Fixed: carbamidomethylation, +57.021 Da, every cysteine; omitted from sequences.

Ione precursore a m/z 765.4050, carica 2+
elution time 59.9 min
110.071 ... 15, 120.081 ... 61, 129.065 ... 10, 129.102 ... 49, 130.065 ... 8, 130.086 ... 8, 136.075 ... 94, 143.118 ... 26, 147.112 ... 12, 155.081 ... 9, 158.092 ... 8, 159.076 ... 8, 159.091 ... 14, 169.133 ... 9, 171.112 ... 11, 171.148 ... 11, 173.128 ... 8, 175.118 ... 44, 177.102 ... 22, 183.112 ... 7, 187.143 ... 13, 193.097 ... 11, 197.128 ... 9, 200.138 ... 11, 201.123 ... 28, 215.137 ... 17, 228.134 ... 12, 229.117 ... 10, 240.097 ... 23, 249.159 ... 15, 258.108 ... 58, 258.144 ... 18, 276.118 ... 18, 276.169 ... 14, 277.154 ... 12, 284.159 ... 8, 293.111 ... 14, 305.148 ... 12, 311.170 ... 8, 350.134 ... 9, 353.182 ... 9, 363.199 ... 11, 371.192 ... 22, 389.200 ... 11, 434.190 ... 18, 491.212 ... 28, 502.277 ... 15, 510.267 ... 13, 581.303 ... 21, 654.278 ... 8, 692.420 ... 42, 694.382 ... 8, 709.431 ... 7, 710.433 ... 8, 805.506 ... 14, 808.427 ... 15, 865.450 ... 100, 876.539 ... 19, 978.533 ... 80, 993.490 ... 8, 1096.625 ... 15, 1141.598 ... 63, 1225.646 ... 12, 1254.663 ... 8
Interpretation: SSTLYIGNLAFSTR
Certainty: confident
Could also be: -
Monoisotopic mass: 1528.7886 Da | Explained intensity: 59% | Bonds covered: 11 of 13 | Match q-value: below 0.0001 | From protein: Nuclear cap-binding protein subunit 2 (PTTT1_LOCUS7981, A0A8J9S148) | Position in protein: 20-33 | Species: Phaeodactylum tricornutum
Identified fragments:
ion	m/z
F immonium	120.081
Y immonium	136.075
int IG-CO	143.118
y_1-NH3	158.092
int IG	171.112
y_1	175.118
int TL-CO	187.143
int TL-H2O	197.128
int NL-CO	200.138
int TL	215.137
int NL	228.134
int LY-CO	249.159
b_3-H2O	258.108
b_3	276.118
y_2	276.169
int LY	277.154
y_3	363.199
b_4-H2O	371.192
b_4	389.200
y_4	510.267
y_5	581.303
y_6	694.382
y_7	808.427
y_8	865.450
y_9	978.533
y_10	1141.598

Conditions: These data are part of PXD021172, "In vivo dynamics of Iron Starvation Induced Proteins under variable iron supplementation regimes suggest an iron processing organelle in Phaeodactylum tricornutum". Sample source (organism): Phaeodactylum tricornutum. Recorded for this sample: material: cells. Proteins were proteolysed with trypsin. Spectra from Q Exactive Plus.